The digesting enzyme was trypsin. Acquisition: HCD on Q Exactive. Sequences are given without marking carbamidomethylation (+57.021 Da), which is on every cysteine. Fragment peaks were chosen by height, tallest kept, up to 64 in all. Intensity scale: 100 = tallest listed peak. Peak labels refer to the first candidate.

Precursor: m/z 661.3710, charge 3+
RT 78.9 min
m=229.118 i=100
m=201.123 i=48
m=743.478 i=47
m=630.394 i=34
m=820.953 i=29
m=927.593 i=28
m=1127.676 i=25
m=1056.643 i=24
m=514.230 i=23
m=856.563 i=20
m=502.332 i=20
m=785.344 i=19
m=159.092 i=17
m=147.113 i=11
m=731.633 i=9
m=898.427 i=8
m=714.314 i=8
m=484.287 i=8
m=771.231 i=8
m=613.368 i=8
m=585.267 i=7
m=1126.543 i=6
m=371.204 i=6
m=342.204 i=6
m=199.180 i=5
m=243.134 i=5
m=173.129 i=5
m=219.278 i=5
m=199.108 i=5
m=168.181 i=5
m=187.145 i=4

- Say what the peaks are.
  147.113 (y1), 502.332 (y3), 630.394 (y4), 743.478 (y5), 856.563 (y6), 927.593 (y7), 1056.643 (y8), 1127.676 (y9), 820.953 (y13^2), 229.118 (b2), 342.204 (b3), 1126.543 (b10), 613.368 (y4-NH3), 201.123 (a2), 199.108 (PT internal), 243.134 (EL internal), 371.204 (QK(gg) internal), 484.287 (IQK(gg) internal), 514.230 (PTWE internal), 585.267 (PTWEA internal), 714.314 (PTWEAE internal), 159.092 (immonium W)

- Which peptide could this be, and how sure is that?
  * VELPTWEAEAIIQK(gg)IK: almost certain

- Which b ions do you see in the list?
  b2, b3 and b10.